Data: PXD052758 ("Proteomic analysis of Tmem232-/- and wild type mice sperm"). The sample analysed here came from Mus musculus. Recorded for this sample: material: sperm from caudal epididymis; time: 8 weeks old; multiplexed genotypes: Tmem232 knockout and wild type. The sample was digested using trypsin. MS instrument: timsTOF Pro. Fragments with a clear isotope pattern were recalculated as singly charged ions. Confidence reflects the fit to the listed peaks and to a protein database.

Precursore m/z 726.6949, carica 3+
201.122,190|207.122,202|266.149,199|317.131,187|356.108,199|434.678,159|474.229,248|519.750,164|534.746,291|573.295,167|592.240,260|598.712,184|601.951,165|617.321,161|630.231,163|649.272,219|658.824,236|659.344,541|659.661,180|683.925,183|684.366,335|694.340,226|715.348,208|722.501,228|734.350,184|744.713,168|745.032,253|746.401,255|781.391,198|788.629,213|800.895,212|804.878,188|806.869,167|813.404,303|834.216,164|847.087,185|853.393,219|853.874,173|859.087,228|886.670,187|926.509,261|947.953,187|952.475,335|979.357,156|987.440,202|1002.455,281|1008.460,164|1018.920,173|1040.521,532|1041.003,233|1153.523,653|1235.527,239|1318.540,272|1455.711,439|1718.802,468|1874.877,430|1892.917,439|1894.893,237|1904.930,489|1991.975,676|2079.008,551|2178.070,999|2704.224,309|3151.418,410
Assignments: 684.366 = y6 | 813.404 = y7 | 1892.917 = y16 | 1991.975 = y17 | 2079.008 = y18 | 1153.523 = b10 | 1718.802 = b15 | 658.824 = y12-H2O++ | 1874.877 = y16-H2O | 2178.070 = precursor
Likeliest peptide: VSVEWDKDHGVLESHLAEK
Probability: 90%
Modifications: none
Precursor mass error: -5.7 ppm
Matched intensity: 29%
Bond coverage: 7 of 18
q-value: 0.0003
From protein: Soluble calcium-activated nucleotidase 1 (Cant1, Q8VCF1)
Residues: 145-163
Precursor neutral mass: 2177.063 Da
Order not fixed by the main ion series: E4-G10, V11-L12, S14-H15, L16-K19